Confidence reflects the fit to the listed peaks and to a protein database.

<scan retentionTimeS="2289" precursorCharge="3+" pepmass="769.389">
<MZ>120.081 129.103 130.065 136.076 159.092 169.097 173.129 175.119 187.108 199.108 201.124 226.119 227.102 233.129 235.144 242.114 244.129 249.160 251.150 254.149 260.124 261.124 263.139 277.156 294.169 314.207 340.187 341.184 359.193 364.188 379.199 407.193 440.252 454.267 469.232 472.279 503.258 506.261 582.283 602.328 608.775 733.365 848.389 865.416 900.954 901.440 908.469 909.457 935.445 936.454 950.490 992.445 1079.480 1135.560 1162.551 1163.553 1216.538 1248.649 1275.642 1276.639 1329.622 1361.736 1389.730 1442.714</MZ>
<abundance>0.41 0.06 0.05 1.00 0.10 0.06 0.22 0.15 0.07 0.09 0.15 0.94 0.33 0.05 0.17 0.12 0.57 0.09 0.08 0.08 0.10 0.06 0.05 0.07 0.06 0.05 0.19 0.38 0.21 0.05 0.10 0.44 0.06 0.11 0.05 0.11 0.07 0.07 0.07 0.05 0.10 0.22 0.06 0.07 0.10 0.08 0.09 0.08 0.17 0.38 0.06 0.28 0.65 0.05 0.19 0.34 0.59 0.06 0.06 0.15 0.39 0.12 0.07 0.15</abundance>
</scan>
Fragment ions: 175.119 = y1; 503.258 = y4; 602.328 = y5; 733.365 = y6; 848.389 = y7; 992.445 = y9; 1079.480 = y10; 1216.538 = y11; 608.775 = y11^2; 1329.622 = y12; 1442.714 = y13; 900.954 = y17^2; 950.490 = y18^2; 244.129 = b2; 407.193 = b3; 506.261 = b4; 226.119 = b2-H2O; 379.199 = a3; 169.097 = int VS-H2O; 173.129 = int TV-CO; 187.108 = int VS; 201.124 = int TV; 235.144 = int YV-CO; 242.114 = int SAT-H2O; 249.160 = int LY-CO; 251.150 = int LH; 260.124 = int SAT; 263.139 = int YV; 277.156 = int LY; 314.207 = int TVI; 359.193 = int VSAT; 136.076 = imm Y
Possible peptides:
  (carb)-SLYVSATVILHSGSDMVQAER (fairly high)
Modifications: carbamylation on the N-terminus
Chemical formula: C98H160N28O34S
Source protein: Complement C3 (C3, P01024)
Observed mass: 2305.145 Da
Residues the ladder does not order: S1-L2, S5-V8, G13-S14, Q18-E20

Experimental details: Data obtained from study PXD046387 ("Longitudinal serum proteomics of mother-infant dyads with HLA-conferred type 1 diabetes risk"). Species: Homo sapiens. The sample: material: serum; clinical group: HLA-conferred type 1 diabetes risk; time: time of delivery. Digest: trypsin. Instrument: Q Exactive HF (fragmentation by HCD).